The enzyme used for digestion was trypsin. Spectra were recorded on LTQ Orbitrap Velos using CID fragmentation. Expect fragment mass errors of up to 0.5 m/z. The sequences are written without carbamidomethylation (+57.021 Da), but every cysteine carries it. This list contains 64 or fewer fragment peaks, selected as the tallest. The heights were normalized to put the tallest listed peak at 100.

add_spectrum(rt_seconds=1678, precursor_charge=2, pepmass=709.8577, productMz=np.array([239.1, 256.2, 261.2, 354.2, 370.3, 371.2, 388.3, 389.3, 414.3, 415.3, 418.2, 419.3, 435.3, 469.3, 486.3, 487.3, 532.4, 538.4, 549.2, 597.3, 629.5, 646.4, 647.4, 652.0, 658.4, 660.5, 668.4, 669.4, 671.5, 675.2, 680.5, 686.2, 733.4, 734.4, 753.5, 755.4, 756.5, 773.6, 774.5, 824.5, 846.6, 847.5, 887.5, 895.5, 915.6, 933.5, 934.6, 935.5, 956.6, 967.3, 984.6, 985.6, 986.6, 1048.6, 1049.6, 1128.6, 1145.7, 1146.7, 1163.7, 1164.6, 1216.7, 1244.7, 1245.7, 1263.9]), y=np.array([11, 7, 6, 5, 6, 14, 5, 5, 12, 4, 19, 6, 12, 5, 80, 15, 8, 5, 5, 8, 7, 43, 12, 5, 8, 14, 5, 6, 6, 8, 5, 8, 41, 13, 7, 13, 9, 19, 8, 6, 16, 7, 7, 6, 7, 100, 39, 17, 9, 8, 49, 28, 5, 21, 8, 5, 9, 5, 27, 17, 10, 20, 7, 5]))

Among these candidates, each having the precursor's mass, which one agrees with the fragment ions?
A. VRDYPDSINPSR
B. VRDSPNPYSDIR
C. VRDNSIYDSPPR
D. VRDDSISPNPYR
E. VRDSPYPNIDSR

Choice D, VRDDSISPNPYR. Totals of matched b and y ions: 6 for A, 7 for B, 9 for C, 16 for D and 6 for E.

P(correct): 0.99
Peak identities: 239.1 -> b2-NH3; 256.2 -> b2; 354.2 -> b3-NH3; 371.2 -> b3; 418.2 -> y3-NH3; 419.3 -> y3-NH3 iso1; 435.3 -> y3; 469.3 -> b4-NH3; 486.3 -> b4; 487.3 -> b4 iso1; 532.4 -> y4-NH3; 629.5 -> y5-NH3; 646.4 -> y5; 647.4 -> y5 iso1; 658.4 -> a6; 660.5 -> y11²⁺; 668.4 -> b6-H2O; 669.4 -> b6-NH3; 733.4 -> y6; 734.4 -> y6 iso1; 755.4 -> b7-H2O; 773.6 -> b7; 774.5 -> b7 iso1; 846.6 -> y7; 847.5 -> y7 iso1; 915.6 -> y8-H2O; 933.5 -> y8; 934.6 -> y8 iso1; 984.6 -> b9; 985.6 -> b9 iso1; 1048.6 -> y9; 1049.6 -> y9 iso1; 1145.7 -> y10-H2O; 1163.7 -> y10; 1164.6 -> y10 iso1; 1216.7 -> a11; 1244.7 -> b11; 1245.7 -> b11 iso1